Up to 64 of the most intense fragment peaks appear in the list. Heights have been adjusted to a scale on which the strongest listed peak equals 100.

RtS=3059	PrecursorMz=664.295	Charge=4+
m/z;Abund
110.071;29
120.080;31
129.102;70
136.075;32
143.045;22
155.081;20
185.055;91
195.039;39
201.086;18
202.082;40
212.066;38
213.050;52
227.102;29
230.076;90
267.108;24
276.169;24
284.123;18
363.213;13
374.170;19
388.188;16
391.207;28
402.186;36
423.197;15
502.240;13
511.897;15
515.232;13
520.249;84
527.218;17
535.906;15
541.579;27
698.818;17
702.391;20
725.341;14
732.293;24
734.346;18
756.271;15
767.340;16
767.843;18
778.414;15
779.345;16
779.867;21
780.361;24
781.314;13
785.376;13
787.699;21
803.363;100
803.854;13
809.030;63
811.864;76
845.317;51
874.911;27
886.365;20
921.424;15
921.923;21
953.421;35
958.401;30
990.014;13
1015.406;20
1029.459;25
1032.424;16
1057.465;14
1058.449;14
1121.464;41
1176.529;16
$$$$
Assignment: DNPGVHEPGEPEFKYIGNM(+15.99)HGNEA
Conf.: 90%
Formula: C114H164N32O40S; Monoisotopic mass: 2653.1503 Da; Share of listed intensity explained: 62%; Bond coverage: 8 of 23; Source protein: Carboxypeptidase E (CPE, P16870); Position in protein: 95-118; Stretches of unproven order: D1-N2, P3-E7, P8-E10, P11-E12, F13-K14, G17-M19, H20-A24
Peaks accounted for:
527.218: y_5
845.317: y_8
958.401: y_9
1121.464: y_10
698.818: y_12++
811.864: y_14++
541.579: y_14+++
953.421: y_17++
809.030: y_22+++
230.076: b_2
1032.424: b_10
511.897: b_14+++
201.086: y_2-H2O
781.314: y_8-CH4SO
1057.465: y_10-CH4SO
779.867: y_14-CH4SO++
921.424: y_17-CH4SO++
212.066: b_2-H2O
213.050: b_2-NH3
732.293: b_7-NH3
886.365: b_9-NH3
1015.406: b_10-NH3
202.082: a_2
155.081: internal PG
227.102: internal EP
267.108: internal HE
276.169: internal FK
284.123: internal EPG
374.170: internal PEF
391.207: internal PGVH
423.197: internal GVHE
520.249: internal PGVHE
778.414: internal PEFKYI
110.071: imm. H
120.080: imm. F
136.075: imm. Y
921.923: y_17-CH4SO++ isotope

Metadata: Species: Homo sapiens. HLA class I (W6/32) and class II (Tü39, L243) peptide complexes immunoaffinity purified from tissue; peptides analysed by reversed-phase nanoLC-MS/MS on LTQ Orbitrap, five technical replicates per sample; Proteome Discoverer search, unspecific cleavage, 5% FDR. Conditions of this sample: material: tumor tissue; clinical group: clear cell renal cell carcinoma; extract: HLA class II peptides (Tü39 and L243 immunoprecipitation). The peptides were analyzed without enzymatic digestion. Tandem mass spectra were obtained on LTQ Orbitrap by means of HCD fragmentation.